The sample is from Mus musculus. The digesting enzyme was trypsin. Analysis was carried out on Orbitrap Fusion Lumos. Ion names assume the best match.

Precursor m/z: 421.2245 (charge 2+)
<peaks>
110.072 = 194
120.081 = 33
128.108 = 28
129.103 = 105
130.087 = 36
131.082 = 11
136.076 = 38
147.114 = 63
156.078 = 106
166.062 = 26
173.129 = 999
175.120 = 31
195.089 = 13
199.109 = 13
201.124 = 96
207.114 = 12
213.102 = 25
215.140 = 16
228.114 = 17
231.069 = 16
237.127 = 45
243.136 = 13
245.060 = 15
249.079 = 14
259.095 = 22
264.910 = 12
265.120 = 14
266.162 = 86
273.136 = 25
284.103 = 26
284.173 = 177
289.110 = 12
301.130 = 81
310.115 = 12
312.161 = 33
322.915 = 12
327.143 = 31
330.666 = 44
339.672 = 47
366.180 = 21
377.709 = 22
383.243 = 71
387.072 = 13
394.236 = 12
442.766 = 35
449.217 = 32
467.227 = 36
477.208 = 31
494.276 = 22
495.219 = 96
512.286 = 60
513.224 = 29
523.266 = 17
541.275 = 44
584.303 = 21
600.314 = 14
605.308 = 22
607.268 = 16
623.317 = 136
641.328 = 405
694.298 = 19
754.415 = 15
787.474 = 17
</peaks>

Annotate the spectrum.
147.114  y1
284.173  y2
383.243  y3
512.286  y4
641.328  y5
754.415  y6
377.709  y6(2+)
201.124  b2
129.103  y1-H2O
130.087  y1-NH3
266.162  y2-H2O
494.276  y4-H2O
623.317  y5-H2O
312.161  b3-H2O
173.129  a2
215.140  int IE-CO
243.136  int IE
259.095  int EE
366.180  int EVH
495.219  int EEVH
110.072  immonium H

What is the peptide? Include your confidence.
SIEEVHK
Probability: 99%

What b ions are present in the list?
b2.

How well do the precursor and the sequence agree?
The theoretical value, m/z 421.2243, yields a relative error of +0.4 ppm.

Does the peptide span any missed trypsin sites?
None present.

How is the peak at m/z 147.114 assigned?
Assignment for m/z 147.114: y1, i.e. the last residue (K), charge 1+.